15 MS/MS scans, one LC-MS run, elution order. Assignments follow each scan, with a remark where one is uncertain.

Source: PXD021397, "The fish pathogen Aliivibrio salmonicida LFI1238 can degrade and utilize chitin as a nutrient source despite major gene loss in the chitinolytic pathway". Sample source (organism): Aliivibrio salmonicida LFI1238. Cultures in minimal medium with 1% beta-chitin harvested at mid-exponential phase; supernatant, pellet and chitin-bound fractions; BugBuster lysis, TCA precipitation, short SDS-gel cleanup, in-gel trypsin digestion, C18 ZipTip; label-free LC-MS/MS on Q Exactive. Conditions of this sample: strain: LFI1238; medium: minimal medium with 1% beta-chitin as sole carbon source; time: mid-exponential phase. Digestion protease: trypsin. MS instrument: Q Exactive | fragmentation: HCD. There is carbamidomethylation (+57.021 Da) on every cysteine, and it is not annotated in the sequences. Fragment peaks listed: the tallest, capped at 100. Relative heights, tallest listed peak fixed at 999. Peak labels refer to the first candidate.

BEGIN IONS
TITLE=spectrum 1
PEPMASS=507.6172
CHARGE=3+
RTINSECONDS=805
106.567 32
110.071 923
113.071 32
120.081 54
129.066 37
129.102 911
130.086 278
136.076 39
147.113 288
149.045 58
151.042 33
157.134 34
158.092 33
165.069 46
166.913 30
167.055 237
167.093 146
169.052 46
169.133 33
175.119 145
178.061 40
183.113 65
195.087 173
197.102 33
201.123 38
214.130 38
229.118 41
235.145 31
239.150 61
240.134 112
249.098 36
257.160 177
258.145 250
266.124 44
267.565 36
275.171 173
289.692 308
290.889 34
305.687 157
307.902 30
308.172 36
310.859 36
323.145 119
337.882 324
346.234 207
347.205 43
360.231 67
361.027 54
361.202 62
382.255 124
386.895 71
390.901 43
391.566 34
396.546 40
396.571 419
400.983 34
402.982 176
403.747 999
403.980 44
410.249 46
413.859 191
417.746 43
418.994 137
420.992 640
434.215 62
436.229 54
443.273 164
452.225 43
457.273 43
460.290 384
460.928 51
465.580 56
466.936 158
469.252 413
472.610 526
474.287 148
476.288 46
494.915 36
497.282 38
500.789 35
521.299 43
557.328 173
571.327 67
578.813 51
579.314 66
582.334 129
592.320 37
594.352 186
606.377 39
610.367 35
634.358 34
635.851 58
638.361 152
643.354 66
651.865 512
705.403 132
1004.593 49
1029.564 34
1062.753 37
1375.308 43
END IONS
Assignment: unidentified

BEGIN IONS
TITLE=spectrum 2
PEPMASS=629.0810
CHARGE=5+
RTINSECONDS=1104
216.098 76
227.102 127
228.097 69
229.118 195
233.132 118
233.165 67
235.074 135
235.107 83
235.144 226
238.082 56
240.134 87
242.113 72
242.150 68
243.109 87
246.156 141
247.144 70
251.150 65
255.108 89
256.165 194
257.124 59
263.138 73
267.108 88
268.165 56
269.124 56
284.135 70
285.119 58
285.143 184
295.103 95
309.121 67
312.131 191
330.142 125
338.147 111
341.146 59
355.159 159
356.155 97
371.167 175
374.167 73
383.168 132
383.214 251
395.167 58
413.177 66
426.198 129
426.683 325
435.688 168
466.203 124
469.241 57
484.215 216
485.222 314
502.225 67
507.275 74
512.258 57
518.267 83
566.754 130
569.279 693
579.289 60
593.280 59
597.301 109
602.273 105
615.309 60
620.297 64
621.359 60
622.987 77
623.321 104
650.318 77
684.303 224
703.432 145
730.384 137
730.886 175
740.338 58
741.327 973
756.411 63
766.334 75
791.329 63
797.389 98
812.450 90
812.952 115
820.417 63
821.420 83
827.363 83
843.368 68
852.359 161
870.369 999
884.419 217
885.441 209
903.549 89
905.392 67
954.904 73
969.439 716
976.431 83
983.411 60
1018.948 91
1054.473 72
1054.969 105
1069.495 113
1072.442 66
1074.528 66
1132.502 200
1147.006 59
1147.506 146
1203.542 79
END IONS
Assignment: unassigned

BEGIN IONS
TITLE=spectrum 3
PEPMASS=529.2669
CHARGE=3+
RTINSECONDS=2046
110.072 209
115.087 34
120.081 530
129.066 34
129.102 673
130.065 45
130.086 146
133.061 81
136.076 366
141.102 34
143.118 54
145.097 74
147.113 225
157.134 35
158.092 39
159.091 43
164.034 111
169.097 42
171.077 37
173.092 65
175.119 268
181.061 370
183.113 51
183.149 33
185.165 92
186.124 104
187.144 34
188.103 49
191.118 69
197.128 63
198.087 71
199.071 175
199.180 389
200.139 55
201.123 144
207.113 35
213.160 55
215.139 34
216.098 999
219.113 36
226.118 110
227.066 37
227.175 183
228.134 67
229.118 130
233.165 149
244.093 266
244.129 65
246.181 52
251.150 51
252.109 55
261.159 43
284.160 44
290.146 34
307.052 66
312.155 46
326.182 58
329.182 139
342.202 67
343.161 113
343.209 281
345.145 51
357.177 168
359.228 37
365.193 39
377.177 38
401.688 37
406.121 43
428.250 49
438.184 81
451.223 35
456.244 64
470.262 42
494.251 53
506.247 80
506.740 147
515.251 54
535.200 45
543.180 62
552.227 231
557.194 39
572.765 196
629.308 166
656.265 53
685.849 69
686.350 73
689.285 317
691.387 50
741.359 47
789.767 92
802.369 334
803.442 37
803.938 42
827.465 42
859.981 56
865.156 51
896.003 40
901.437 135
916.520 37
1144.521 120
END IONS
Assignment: unidentified

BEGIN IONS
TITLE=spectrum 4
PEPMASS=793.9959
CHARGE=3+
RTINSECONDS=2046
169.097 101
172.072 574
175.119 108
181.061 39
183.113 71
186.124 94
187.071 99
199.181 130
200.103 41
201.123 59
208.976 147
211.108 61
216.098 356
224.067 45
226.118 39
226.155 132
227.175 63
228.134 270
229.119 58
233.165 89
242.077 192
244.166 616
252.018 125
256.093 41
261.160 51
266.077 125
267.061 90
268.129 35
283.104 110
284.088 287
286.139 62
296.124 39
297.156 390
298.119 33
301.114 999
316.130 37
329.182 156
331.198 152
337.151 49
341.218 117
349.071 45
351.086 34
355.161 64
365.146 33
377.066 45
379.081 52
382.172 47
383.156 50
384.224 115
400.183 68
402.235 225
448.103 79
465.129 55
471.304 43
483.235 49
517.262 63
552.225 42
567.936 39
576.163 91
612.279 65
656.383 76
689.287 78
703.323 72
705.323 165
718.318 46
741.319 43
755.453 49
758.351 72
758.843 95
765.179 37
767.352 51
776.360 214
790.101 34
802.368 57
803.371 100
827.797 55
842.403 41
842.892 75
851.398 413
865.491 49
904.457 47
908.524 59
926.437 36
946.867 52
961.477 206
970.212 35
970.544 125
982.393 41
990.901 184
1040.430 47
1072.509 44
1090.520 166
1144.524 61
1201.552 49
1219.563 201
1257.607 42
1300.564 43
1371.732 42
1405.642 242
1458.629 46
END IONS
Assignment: unassigned

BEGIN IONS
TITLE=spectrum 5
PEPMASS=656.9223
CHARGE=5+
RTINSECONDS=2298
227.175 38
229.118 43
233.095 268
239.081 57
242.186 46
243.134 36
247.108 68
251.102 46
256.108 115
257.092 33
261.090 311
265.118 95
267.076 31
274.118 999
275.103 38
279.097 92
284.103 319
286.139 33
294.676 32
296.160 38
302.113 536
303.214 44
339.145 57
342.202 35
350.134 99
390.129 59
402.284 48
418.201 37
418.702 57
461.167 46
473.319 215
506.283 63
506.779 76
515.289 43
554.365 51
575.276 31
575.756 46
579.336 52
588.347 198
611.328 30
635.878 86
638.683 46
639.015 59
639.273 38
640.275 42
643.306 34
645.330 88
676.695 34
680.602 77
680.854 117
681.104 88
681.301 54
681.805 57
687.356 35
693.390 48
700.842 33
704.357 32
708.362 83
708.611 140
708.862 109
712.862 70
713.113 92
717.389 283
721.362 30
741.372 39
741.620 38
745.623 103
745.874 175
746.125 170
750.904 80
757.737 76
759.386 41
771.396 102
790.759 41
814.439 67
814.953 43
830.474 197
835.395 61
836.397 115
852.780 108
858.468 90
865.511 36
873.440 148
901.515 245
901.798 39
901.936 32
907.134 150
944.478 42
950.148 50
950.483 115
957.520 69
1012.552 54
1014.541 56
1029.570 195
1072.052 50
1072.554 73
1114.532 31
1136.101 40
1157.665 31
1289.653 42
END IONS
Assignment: no peptide assigned

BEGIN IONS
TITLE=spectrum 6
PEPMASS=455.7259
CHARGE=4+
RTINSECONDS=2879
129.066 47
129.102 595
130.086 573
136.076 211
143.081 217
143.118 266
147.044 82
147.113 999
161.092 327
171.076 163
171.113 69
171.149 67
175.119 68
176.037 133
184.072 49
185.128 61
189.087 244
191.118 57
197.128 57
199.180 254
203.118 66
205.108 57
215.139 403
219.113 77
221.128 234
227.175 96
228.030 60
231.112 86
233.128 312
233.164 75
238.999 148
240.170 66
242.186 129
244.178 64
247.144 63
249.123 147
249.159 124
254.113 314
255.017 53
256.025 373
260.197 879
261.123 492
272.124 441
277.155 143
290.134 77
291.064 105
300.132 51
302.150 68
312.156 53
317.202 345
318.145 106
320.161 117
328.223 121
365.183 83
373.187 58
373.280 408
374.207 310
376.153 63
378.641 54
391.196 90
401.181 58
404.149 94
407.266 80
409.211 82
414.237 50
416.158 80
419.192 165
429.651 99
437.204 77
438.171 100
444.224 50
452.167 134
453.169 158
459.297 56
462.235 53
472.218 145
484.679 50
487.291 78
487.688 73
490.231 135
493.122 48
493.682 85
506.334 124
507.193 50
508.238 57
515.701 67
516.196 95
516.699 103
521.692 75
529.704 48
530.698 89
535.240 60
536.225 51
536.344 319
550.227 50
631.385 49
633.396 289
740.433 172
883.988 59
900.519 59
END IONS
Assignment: no peptide assigned

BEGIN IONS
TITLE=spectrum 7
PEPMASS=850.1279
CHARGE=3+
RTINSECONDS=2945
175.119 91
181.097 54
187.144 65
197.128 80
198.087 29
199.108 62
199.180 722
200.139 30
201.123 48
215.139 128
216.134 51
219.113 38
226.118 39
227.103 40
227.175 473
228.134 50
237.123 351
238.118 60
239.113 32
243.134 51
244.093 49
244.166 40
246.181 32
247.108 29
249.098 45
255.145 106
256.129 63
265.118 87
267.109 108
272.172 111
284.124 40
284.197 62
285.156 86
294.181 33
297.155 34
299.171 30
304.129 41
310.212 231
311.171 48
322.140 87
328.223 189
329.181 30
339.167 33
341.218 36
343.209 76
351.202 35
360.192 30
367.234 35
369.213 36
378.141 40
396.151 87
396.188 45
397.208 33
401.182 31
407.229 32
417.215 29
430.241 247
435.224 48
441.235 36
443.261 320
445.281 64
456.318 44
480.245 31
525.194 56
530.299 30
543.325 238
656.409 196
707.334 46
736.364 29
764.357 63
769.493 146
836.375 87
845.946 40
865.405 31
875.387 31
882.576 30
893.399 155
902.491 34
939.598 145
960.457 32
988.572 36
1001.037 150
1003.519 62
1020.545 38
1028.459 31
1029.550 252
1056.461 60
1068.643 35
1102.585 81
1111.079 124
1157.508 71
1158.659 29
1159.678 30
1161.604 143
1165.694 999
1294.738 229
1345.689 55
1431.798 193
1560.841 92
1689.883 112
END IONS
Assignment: no peptide assigned

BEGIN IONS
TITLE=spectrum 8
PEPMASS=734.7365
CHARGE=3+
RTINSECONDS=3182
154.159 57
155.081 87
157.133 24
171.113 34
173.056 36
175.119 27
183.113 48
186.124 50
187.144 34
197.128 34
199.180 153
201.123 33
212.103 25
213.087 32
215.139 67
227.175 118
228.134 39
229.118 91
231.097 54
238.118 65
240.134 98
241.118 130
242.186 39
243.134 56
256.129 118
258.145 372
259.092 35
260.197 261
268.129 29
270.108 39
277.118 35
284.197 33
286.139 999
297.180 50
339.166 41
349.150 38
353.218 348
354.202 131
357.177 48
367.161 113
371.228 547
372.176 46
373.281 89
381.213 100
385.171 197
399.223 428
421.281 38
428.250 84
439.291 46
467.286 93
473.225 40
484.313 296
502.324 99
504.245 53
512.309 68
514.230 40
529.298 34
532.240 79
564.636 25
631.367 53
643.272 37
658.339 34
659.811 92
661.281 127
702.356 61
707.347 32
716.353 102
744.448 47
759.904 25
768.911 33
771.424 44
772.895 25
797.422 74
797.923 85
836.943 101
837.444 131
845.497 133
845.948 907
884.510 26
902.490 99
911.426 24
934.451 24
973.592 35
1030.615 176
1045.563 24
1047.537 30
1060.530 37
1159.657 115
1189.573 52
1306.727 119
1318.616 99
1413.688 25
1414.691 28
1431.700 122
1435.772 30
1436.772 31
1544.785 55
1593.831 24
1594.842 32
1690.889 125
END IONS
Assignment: unidentified

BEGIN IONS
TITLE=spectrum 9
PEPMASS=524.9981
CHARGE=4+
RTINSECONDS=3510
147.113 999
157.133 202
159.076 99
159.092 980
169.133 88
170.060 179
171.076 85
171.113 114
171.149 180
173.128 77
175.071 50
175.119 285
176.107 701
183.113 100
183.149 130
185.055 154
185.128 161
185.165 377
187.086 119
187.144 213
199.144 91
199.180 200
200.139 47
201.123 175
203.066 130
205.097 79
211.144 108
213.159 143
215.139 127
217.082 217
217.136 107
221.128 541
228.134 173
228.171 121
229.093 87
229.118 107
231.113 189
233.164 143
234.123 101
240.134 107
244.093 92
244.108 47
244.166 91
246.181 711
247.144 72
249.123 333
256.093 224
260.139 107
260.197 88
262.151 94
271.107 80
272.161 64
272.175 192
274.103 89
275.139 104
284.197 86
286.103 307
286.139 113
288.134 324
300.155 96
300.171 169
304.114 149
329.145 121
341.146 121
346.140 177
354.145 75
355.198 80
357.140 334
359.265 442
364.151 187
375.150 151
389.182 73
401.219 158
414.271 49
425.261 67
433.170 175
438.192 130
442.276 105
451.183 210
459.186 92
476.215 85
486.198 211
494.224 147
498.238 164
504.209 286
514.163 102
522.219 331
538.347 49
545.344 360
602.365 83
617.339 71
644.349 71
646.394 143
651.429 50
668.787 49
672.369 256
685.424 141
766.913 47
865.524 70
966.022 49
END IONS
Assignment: not identified

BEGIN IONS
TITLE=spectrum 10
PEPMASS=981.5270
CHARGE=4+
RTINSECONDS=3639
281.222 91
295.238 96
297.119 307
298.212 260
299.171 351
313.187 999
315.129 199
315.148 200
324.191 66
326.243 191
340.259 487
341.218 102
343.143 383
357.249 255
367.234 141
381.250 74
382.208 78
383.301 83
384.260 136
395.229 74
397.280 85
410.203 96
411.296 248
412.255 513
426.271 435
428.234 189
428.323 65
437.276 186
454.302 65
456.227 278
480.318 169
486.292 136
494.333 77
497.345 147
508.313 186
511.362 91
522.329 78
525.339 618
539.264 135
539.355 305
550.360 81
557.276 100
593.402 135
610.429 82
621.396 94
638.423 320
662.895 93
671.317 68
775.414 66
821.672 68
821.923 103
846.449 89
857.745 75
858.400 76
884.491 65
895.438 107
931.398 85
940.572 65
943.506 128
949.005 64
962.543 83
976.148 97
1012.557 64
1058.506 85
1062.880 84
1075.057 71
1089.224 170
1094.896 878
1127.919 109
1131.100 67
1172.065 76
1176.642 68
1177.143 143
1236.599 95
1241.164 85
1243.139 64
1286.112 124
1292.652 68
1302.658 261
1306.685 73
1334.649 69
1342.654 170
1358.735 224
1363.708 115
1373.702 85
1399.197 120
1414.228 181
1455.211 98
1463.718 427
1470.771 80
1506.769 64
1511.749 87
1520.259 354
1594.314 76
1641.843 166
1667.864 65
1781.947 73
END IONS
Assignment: no reliable match

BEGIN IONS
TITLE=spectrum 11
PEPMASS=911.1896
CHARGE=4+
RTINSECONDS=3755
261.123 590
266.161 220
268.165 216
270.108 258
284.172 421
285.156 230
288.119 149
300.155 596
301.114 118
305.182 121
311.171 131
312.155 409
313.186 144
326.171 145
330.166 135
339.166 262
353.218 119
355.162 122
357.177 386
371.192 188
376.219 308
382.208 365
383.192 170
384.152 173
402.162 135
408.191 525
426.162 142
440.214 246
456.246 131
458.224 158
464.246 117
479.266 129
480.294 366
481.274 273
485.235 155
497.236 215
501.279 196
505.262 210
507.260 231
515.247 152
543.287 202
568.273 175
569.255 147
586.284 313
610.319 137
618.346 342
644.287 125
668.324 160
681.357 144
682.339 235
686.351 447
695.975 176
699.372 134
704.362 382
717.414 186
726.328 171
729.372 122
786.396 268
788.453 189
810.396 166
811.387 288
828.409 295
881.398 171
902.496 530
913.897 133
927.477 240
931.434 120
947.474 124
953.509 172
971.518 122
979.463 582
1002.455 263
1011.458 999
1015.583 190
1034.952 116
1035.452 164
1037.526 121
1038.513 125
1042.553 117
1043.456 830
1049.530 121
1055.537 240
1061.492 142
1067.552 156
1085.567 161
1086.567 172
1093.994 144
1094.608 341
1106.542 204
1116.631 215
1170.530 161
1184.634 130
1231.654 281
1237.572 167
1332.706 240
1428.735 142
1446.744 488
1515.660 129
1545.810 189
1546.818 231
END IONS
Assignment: no confident match

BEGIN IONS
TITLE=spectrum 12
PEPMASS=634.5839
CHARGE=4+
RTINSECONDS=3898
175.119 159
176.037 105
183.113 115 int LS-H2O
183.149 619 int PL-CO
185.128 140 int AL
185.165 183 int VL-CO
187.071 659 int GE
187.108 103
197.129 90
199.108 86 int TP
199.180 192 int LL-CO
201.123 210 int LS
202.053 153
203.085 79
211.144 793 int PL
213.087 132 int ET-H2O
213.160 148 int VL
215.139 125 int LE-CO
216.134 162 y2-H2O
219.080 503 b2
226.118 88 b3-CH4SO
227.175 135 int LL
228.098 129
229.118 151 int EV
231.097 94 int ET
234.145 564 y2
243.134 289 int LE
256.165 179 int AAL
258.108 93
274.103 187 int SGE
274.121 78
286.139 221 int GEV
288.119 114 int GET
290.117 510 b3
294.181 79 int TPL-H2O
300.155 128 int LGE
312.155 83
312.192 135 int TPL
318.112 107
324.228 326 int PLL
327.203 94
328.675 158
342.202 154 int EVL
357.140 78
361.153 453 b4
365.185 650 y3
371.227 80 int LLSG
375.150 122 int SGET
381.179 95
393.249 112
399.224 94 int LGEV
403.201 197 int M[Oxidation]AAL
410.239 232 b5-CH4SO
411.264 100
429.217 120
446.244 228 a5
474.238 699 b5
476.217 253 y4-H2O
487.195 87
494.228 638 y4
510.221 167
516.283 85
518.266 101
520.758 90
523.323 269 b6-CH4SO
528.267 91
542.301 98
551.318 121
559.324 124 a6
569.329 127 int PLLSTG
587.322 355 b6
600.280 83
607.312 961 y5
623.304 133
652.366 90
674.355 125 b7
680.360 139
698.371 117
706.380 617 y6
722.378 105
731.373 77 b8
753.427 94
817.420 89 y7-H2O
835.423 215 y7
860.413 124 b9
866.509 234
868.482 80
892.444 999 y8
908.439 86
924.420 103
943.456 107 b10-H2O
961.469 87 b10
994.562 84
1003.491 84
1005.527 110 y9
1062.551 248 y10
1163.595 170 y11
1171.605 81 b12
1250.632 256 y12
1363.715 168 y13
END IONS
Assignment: AM[Oxidation]AALLSGETPLLSTGLGEVLEMSK as its M+1 isotope
ID confidence: 90%

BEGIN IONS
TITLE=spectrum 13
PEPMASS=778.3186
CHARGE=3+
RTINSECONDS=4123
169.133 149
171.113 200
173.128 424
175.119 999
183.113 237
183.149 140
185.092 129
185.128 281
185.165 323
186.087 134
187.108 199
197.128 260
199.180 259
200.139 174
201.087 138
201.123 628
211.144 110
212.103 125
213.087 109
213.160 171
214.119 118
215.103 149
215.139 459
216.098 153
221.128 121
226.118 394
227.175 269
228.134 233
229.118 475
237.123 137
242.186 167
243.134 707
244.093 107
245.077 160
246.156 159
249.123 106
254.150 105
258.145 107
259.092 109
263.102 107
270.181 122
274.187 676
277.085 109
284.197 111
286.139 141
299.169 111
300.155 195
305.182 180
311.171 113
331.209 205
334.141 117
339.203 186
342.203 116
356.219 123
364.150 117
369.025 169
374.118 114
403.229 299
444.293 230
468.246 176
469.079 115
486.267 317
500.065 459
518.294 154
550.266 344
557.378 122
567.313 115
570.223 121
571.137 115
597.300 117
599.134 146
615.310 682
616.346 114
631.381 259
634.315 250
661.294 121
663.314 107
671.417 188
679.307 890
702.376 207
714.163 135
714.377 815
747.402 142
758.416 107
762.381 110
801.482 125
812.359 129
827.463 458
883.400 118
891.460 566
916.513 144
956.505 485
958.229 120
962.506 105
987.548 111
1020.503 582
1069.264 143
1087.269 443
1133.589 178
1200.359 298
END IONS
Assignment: unidentified

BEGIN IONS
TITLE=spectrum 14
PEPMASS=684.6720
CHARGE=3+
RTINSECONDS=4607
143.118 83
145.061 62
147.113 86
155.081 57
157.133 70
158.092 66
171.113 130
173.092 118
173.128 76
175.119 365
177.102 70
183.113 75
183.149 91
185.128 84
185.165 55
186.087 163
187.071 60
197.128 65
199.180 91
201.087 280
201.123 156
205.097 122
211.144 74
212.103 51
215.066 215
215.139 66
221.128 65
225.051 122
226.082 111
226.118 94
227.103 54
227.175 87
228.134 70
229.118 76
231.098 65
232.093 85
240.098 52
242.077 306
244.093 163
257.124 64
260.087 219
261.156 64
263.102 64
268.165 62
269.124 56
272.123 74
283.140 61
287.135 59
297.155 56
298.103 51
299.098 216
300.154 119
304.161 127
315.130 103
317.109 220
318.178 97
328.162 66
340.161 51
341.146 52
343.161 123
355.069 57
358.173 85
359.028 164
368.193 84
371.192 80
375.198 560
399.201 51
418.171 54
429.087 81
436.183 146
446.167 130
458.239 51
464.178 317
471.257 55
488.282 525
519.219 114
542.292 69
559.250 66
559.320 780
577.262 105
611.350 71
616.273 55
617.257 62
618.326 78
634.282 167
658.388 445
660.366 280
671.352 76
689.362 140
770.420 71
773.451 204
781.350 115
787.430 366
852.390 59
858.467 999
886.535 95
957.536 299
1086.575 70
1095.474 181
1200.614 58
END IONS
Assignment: unknown

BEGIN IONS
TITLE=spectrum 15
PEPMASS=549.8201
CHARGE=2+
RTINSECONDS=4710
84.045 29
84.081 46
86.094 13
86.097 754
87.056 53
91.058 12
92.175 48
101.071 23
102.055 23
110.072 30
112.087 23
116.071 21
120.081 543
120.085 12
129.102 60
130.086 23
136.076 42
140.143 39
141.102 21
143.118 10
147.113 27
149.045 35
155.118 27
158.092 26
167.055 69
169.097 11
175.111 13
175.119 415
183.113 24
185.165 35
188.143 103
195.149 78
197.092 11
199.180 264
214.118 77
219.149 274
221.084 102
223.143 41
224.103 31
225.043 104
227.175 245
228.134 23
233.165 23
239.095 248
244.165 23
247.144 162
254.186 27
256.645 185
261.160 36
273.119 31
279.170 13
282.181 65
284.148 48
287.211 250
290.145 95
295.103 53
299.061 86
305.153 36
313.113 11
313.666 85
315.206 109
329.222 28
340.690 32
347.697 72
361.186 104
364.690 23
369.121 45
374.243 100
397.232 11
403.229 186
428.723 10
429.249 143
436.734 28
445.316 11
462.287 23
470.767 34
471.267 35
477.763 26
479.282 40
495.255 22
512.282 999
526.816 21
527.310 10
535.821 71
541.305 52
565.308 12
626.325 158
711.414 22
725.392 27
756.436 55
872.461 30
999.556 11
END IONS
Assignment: no reliable match